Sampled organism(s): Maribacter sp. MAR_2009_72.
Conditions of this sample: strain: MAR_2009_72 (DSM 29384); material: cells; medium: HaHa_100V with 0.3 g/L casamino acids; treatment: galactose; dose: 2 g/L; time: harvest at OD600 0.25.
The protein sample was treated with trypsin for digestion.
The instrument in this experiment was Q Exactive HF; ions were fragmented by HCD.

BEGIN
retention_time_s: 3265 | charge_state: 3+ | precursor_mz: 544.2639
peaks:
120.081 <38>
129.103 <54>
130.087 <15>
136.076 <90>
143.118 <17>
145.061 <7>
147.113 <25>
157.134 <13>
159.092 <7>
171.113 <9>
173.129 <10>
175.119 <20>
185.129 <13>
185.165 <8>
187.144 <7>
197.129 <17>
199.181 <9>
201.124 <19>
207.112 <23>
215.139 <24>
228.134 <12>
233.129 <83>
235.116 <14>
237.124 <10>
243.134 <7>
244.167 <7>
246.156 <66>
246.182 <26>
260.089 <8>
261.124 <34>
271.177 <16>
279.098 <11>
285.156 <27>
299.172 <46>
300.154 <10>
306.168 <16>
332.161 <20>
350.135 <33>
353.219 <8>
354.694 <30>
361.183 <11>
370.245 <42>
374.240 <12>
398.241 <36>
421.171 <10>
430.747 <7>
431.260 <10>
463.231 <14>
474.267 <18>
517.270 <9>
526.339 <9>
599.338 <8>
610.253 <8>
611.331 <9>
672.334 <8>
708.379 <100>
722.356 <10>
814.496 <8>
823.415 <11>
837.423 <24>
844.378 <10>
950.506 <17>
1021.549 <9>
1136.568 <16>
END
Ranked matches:
1) PYAYDALEPHIDAR - 99%
PTMs: none | Chemical formula: C74H107N19O23 | Calculated mass: 1629.7787 Da | Cleavages seen: 12 of 13 | Observed mass: 1629.770 Da | Termini: one end was not made by the enzyme | Residues the ladder does not order: P1-Y2
Fragment assignments:
136.08: imm. Y
157.13: internal AL-28
175.12: y(1)
185.13: internal AL
215.14: internal LE-28
233.13: a(2)
243.13: internal LE
246.16: y(2)
261.12: b(2)
279.10: internal YD
300.15: internal DAL
306.17: y(5)^2+
332.16: b(3)
350.14: internal AYD
354.69: y(6)^2+
361.18: y(3)
421.17: internal AYDA
463.23: internal PHID
474.27: y(4)
610.25: b(5)
611.33: y(5)
708.38: y(6)
837.42: y(7)
950.51: y(8)
1021.55: y(9)
1136.57: y(10)